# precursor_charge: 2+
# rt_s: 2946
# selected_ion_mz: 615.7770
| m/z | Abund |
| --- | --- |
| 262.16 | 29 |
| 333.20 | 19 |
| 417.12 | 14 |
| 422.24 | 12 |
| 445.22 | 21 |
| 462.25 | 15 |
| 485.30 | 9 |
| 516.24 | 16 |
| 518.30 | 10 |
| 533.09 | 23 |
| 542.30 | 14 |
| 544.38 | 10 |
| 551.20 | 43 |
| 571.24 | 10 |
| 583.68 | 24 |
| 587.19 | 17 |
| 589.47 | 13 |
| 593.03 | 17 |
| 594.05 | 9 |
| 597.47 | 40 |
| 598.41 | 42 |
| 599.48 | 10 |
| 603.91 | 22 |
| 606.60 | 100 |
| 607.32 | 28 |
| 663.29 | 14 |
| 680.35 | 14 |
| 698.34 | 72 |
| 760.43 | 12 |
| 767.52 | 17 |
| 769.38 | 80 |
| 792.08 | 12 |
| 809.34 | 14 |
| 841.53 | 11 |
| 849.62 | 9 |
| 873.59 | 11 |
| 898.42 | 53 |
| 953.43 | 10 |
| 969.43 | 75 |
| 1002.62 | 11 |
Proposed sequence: FNAEAFEQM[Oxidation]K
Match confidence: 99%
Modified residues: oxidation on M9; Calculated monoisotopic mass: 1229.5387 Da; Precursor mass error: +0.6 ppm; Matched intensity: 61%; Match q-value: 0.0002; From protein: D-isomer specific 2-hydroxyacid dehydrogenase (NWMN_0801, A0A0H3KBQ5); Residues: 218-227; Organism: Staphylococcus aureus; Observed mass: 1229.539 Da; Order taken from the database: Q8-K10
Fragment assignments:
422.24 y3 +QM[Oxidation]K
551.20 y4 +E
698.34 y5 +F
769.38 y6 +A
898.42 y7 +E
969.43 y8 +A
485.30 y8^2
542.30 y9^2 +N
262.16 b2 +FN
333.20 b3 +A
462.25 b4 +E
680.35 b6 +AF
809.34 b7 +E
445.22 b4-17
516.24 b5-17
663.29 b6-17
606.60 parent-18^2

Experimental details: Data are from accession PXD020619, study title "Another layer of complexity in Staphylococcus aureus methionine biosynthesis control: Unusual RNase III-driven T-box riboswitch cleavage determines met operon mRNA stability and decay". Sample species: Staphylococcus aureus subsp. aureus str. Newman. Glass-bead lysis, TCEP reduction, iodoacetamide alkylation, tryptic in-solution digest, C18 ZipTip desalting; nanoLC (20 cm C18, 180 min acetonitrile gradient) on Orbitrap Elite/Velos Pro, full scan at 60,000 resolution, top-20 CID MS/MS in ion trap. Experimental condition: strain: Newman; material: cells; medium: chemically defined medium without methionine; treatment: methionine addition after methionine deprivation; dose: 10 mM methionine; time: 60 min after methionine addition; method: Orbitrap Elite, label-free. Protease for the digest: trypsin. MS/MS fragmentation: CID. Fragment tolerance: 0.5 m/z.